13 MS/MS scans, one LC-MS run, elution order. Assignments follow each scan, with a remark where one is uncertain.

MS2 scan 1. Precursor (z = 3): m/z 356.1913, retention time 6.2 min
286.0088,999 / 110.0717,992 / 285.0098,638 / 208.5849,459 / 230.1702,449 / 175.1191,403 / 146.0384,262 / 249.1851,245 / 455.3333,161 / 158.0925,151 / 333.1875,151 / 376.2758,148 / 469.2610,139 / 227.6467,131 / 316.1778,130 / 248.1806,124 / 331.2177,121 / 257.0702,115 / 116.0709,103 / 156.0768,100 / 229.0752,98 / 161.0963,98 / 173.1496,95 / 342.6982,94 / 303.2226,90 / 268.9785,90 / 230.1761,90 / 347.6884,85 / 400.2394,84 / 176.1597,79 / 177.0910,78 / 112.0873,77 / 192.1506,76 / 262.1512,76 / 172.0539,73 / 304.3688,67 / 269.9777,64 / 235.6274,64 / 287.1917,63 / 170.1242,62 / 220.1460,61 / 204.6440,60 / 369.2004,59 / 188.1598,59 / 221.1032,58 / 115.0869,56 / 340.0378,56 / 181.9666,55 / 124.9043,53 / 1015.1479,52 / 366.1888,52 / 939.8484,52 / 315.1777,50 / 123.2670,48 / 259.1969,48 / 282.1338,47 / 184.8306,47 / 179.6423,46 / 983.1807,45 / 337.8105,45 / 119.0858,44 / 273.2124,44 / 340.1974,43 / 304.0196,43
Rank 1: none found

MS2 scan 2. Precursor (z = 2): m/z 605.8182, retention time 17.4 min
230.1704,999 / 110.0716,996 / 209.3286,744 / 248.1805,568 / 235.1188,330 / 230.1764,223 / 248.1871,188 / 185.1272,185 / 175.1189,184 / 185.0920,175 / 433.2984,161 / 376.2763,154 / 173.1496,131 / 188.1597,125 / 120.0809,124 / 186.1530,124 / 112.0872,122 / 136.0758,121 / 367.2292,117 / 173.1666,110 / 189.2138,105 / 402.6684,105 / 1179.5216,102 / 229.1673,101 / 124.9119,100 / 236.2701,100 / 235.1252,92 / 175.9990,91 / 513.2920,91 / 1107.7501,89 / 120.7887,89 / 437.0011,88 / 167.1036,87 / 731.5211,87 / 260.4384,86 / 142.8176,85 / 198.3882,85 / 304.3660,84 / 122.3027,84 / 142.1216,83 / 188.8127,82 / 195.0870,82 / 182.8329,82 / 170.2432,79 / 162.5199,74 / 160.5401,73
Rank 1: not identified

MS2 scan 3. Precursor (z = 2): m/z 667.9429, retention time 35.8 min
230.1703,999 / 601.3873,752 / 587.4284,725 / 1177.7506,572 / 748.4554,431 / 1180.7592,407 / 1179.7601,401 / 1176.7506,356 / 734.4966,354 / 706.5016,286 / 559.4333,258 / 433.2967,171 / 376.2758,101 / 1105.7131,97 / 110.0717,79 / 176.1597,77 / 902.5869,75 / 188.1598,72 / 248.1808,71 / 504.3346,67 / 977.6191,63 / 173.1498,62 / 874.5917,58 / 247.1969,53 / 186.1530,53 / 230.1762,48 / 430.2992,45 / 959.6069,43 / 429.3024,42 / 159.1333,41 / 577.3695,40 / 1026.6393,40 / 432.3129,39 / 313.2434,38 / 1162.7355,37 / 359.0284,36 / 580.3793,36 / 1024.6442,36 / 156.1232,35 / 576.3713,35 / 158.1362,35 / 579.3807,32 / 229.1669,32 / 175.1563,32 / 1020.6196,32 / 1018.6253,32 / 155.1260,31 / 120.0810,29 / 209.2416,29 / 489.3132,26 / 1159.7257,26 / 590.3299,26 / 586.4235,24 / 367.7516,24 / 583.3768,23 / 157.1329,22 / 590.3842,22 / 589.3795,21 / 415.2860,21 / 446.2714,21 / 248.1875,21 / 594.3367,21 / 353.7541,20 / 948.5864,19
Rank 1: none found

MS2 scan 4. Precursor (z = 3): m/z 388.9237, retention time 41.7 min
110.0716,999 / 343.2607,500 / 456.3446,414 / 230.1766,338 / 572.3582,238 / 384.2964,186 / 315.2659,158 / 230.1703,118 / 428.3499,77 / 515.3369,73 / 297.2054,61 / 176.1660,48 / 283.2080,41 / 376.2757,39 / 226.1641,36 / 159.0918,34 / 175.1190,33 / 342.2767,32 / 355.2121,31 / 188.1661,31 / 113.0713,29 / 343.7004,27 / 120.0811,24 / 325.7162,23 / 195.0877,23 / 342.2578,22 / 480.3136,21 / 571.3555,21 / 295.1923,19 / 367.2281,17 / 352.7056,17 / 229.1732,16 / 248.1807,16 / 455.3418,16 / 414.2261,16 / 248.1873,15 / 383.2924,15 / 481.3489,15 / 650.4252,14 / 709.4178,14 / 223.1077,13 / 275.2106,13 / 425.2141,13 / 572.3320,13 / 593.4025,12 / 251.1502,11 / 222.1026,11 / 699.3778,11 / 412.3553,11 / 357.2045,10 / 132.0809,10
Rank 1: no confident match

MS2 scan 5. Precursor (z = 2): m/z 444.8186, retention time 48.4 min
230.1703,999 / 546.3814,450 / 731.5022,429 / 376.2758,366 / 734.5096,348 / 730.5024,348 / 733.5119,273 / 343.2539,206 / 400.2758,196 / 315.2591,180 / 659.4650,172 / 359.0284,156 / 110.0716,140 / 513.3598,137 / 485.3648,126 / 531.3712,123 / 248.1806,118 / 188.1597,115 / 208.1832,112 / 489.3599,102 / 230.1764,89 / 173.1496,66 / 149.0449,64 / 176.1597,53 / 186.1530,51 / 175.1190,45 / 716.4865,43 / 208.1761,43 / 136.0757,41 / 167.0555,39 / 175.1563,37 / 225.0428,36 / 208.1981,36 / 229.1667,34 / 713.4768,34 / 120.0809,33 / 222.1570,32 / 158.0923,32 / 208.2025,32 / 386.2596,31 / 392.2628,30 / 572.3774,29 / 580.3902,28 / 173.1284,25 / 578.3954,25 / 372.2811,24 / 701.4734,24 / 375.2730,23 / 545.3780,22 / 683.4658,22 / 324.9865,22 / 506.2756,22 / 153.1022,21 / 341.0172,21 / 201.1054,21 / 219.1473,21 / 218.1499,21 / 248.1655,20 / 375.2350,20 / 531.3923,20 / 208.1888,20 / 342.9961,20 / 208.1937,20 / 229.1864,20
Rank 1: unknown

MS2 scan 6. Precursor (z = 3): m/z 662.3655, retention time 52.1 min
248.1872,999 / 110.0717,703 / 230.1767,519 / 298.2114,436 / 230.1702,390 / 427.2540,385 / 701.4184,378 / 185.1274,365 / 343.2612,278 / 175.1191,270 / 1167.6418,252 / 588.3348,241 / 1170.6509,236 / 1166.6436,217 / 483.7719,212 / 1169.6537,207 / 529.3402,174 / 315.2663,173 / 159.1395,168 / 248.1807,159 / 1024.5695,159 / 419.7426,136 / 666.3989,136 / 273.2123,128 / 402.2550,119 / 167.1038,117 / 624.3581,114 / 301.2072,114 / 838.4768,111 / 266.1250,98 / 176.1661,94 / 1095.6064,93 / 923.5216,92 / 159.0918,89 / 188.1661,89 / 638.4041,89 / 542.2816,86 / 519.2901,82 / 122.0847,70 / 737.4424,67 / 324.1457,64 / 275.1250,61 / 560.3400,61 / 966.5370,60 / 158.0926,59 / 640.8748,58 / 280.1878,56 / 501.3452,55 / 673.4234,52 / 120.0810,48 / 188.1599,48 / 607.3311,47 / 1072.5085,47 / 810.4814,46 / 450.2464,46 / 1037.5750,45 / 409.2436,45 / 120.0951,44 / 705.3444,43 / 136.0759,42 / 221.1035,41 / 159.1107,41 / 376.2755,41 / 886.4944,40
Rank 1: (+42.01)-MDFLRLYLPGLHQALR
P(correct): 45%
Peak annotations:
- 110.07: Imm-H
- 175.12: y1
- 624.36: y5
- 737.44: y6
- 158.09: y1-NH3
- 640.87: y11 2+
- 120.08: Imm-F
- 607.33: y5-NH3
- 705.34: b5
- 136.08: Imm-Y

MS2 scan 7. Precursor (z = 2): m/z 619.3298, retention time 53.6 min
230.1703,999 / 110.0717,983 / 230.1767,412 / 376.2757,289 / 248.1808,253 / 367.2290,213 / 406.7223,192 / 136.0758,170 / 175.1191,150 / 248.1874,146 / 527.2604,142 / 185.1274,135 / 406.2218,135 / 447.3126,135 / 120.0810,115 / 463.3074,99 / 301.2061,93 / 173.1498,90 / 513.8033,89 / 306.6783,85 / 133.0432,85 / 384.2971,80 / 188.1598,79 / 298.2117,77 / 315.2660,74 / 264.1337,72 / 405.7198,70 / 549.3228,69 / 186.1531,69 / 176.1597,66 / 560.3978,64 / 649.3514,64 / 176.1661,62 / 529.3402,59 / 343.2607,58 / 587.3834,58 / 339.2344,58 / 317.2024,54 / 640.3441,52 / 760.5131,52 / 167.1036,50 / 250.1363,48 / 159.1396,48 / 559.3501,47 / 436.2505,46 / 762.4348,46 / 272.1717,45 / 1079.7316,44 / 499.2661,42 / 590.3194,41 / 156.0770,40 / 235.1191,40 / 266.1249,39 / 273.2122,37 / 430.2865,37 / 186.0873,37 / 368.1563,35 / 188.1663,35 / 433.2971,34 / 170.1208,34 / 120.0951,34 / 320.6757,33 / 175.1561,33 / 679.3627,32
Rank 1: unassigned

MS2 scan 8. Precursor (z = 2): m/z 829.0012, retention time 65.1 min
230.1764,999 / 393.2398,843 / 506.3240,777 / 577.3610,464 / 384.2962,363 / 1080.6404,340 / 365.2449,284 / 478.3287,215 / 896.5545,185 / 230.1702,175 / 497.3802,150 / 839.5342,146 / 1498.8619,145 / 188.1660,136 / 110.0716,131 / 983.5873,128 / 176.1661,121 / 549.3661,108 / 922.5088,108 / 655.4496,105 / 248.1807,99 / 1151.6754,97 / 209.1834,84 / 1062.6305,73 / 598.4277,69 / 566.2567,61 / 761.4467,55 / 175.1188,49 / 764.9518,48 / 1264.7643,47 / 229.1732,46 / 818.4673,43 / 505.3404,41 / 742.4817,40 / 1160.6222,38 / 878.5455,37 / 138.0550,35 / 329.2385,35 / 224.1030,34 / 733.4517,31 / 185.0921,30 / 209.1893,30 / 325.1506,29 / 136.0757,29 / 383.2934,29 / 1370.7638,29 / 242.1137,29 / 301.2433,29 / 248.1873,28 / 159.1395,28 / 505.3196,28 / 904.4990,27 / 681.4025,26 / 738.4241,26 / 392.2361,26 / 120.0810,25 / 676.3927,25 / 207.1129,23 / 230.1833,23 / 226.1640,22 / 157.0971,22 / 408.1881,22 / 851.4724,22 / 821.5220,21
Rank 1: unknown

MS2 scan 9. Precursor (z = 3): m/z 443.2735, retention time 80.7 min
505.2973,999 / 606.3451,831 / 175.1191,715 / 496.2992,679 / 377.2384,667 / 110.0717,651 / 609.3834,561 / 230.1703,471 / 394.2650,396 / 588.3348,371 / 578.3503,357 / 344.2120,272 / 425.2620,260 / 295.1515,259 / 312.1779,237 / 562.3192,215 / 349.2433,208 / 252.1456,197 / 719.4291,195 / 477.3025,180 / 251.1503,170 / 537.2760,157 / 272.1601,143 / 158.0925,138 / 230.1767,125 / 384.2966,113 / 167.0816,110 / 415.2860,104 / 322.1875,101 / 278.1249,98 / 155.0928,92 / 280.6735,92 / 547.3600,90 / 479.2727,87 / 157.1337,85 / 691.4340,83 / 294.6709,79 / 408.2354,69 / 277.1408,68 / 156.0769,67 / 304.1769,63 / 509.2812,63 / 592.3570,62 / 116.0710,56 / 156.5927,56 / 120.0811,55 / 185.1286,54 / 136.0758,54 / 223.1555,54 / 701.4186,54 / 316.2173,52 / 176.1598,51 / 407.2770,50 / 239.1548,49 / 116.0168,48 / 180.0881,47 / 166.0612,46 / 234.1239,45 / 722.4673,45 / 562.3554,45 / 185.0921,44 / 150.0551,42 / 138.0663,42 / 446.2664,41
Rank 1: no reliable match

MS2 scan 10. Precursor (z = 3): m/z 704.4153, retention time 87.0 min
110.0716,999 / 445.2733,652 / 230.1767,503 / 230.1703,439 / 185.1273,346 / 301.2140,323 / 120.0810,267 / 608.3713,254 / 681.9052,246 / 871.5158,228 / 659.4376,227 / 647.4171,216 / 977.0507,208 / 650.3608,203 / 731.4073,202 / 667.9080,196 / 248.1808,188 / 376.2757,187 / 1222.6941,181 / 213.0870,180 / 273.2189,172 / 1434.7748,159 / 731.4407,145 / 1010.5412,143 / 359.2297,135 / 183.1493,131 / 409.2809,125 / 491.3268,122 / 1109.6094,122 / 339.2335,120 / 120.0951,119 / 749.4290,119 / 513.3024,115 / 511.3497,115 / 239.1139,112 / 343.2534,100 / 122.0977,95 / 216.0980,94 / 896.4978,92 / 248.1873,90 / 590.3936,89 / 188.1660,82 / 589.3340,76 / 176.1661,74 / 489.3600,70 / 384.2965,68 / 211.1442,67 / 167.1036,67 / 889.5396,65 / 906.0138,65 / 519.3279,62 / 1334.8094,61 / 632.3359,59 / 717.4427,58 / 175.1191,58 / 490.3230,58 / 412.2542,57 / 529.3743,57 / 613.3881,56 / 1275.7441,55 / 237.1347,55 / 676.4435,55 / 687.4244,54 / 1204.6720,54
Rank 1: unassigned

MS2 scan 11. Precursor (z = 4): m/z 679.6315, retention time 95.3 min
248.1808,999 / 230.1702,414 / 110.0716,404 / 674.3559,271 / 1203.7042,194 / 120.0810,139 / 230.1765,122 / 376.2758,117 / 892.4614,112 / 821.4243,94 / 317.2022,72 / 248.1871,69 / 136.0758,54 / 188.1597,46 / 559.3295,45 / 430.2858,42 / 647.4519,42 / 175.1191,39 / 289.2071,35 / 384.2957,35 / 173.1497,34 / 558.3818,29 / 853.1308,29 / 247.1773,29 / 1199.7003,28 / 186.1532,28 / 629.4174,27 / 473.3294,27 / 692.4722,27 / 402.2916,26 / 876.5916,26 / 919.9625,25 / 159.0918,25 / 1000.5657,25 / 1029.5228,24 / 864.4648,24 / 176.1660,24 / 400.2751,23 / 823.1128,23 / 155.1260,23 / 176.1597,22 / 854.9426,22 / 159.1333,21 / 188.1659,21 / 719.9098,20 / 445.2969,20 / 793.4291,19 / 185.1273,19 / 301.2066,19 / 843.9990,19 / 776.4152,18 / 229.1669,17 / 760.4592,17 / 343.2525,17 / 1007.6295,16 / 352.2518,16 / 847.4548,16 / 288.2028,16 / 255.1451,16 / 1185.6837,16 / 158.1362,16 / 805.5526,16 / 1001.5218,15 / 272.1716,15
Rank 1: unidentified

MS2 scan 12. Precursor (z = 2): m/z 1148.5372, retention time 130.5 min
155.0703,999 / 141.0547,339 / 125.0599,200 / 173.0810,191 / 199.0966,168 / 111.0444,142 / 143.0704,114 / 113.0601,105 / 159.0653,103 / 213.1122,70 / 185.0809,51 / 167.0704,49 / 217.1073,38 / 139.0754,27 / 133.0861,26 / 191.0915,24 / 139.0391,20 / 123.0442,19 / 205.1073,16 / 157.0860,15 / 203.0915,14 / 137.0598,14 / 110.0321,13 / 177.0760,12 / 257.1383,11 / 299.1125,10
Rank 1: no peptide assigned

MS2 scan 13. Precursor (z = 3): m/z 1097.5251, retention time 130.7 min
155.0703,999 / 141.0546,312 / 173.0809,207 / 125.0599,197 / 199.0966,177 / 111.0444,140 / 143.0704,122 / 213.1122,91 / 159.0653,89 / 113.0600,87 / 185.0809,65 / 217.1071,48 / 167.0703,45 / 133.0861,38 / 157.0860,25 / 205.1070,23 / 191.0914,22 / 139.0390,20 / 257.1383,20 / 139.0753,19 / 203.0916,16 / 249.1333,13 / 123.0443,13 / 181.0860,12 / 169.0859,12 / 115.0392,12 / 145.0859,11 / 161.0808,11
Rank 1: unidentified

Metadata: The analysed material came from Homo sapiens. Sample details: run type: fraction series; material: cells; fraction: 8. Digestion: trypsin. These are HCD spectra acquired on Q Exactive HF.